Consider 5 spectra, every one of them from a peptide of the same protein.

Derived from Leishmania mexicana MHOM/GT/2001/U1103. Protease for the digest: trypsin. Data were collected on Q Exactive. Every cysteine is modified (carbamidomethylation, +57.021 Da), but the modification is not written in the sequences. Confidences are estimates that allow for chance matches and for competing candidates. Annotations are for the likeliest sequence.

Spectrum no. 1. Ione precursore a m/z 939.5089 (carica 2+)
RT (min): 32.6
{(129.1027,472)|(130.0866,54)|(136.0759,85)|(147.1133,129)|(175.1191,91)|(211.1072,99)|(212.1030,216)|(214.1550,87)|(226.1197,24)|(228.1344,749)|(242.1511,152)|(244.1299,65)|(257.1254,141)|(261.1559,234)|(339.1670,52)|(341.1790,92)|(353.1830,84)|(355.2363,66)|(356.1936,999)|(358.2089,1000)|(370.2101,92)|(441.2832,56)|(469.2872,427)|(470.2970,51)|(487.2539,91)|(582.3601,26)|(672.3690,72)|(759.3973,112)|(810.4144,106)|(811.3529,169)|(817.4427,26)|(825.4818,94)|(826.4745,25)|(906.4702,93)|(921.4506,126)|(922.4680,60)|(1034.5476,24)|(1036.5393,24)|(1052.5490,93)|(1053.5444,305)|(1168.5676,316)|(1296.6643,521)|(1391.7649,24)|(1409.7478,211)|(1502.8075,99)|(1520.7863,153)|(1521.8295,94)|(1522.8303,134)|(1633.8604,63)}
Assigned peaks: 147.1133 y1 | 261.1559 y2 | 358.2089 y3 | 487.2539 y4 | 672.3690 y6 | 759.3973 y7 | 906.4702 y8 | 1053.5444 y9 | 1168.5676 y10 | 1296.6643 y11 | 1409.7478 y12 | 1522.8303 y13 | 228.1344 b2 | 356.1936 b3 | 582.3601 b5 | 825.4818 b7 | 1391.7649 b12 | 129.1027 y1-H2O | 130.0866 y1-NH3 | 244.1299 y2-NH3 | 341.1790 y3-NH3 | 1633.8604 y14-NH3 | 817.4427 y14-NH3 2+ | 211.1072 b2-NH3 | 339.1670 b3-NH3 | 1502.8075 b13-H2O | 212.1030 internal PN | 214.1550 internal QL-CO | 242.1511 internal QL | 257.1254 internal QQ | 355.2363 internal QLI | 370.2101 internal QQL | 470.2970 internal LIKD
ID: VQQLIKDFFSGKEPNK
Match confidence: 0.99

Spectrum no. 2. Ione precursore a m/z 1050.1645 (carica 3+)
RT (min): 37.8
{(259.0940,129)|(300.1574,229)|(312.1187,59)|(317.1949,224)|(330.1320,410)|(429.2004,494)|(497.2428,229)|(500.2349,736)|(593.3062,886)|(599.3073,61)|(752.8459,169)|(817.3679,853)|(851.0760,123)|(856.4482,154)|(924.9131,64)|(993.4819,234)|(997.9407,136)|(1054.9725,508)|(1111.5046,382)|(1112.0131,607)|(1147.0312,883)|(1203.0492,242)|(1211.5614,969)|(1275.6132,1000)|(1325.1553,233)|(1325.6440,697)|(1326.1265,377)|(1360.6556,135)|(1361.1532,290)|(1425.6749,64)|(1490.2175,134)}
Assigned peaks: 317.1949 y3 | 593.3062 y5 | 993.4819 y8 | 497.2428 y8 2+ | 752.8459 y13 2+ | 817.3679 y14 2+ | 997.9407 y17 2+ | 1054.9725 y18 2+ | 1111.5046 y19 2+ | 1147.0312 y20 2+ | 1211.5614 y21 2+ | 1275.6132 y22 2+ | 1360.6556 y24 2+ | 300.1574 b3 | 429.2004 b4 | 500.2349 b5 | 599.3073 b6 | 856.4482 b8 | 1203.0492 y21-NH3 2+ | 259.0940 internal EE | 312.1187 internal EEA-H2O | 330.1320 internal EEA | 1112.0131 y19 2+ isotope | 1361.1532 y24 2+ isotope
ID: AVEEAVKEALNFVDENPNADREDFEAAR
Match confidence: 0.99

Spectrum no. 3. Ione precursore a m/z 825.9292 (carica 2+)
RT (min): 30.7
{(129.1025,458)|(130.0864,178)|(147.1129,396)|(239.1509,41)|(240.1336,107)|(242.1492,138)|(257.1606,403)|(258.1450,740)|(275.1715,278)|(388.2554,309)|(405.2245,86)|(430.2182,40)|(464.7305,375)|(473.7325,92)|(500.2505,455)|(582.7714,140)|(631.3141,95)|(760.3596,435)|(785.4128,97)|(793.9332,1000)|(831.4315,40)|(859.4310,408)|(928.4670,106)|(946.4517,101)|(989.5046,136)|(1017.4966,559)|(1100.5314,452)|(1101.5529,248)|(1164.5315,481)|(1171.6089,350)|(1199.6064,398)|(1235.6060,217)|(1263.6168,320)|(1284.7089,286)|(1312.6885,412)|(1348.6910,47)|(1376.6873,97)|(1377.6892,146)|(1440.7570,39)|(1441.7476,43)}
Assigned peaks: 147.1129 y1 | 275.1715 y2 | 388.2554 y3 | 405.2245 b3 | 631.3141 b5 | 760.3596 b6 | 859.4310 b7 | 430.2182 b7 2+ | 473.7325 b8 2+ | 1017.4966 b9 | 1164.5315 b10 | 582.7714 b10 2+ | 1376.6873 b12 | 129.1025 y1-H2O | 130.0864 y1-NH3 | 257.1606 y2-H2O | 258.1450 y2-NH3 | 464.7305 b8-H2O 2+ | 500.2505 b9-H2O 2+ | 1100.5314 b10-CH4SO | 1199.6064 b11-CH4SO | 1312.6885 b12-CH4SO | 1440.7570 b13-CH4SO | 831.4315 a7 | 989.5046 a9 | 1348.6910 a12 | 793.9332 prec-CH4SO 2+ | 242.1492 internal LQ | 1377.6892 b12 isotope
ID: RFTPEEVSAM[Oxidation]VLQK
Match confidence: 0.99

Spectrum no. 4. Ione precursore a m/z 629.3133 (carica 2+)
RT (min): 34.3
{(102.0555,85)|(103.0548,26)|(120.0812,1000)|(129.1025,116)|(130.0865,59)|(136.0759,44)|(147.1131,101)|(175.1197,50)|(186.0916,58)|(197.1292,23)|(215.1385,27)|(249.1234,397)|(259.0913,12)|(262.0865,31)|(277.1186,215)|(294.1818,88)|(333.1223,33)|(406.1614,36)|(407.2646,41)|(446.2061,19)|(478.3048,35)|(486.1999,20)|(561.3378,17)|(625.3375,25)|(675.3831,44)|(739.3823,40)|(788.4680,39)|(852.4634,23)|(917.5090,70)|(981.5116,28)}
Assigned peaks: 147.1131 y1 | 294.1818 y2 | 407.2646 y3 | 478.3048 y4 | 625.3375 y5 | 739.3823 y6 | 852.4634 y7 | 981.5116 y8 | 277.1186 b2 | 406.1614 b3 | 129.1025 y1-H2O | 130.0865 y1-NH3 | 561.3378 y5-CH4SO | 675.3831 y6-CH4SO | 788.4680 y7-CH4SO | 917.5090 y8-CH4SO | 249.1234 a2 | 259.0913 internal EE | 262.0865 internal NM[Oxidation] | 333.1223 internal NM[Oxidation]A | 446.2061 internal LNM[Oxidation]A | 102.0555 imm E | 120.0812 imm F
ID: FEELNM[Oxidation]ALFK
Match confidence: 0.99

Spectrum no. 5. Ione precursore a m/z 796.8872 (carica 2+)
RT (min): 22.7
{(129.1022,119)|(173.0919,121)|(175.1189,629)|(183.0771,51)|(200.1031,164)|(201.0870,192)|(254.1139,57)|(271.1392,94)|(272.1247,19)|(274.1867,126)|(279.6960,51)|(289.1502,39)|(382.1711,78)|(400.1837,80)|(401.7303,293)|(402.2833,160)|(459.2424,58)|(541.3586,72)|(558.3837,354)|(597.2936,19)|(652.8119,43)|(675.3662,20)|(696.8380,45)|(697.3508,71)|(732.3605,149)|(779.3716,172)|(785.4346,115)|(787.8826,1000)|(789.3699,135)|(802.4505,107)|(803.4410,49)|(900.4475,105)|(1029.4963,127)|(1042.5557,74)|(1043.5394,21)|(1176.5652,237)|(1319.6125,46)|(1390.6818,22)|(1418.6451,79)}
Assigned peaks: 175.1189 y1 | 274.1867 y2 | 402.2833 y3 | 558.3837 y4 | 802.4505 y6 | 401.7303 y6 2+ | 459.2424 y7 2+ | 597.2936 y9 2+ | 696.8380 y11 2+ | 732.3605 y12 2+ | 201.0870 b2 | 272.1247 b3 | 400.1837 b4 | 1418.6451 b12 | 541.3586 y4-NH3 | 785.4346 y6-NH3 | 900.4475 y7-NH3 | 1029.4963 y8-NH3 | 1176.5652 y9-NH3 | 652.8119 y10-NH3 2+ | 183.0771 b2-H2O | 254.1139 b3-H2O | 382.1711 b4-H2O | 173.0919 a2 | 787.8826 prec-H2O 2+ | 200.1031 internal AQ | 271.1392 internal AAQ
ID: EAAQFEDEDRKVR
Match confidence: 0.99

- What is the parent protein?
  Glucose-regulated protein 78 (LMXM_28_1200, E9AZT9).

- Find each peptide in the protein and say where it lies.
  RFTPEEVSAMVLQK (145-158), FEELNMALFK (332-341), VQQLIKDFFSGKEPNK (376-391), EAAQFEDEDRKVR (550-562), AVEEAVKEALNFVDENPNADREDFEAAR (599-626).

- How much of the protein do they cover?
  81 out of 658 residues (12%).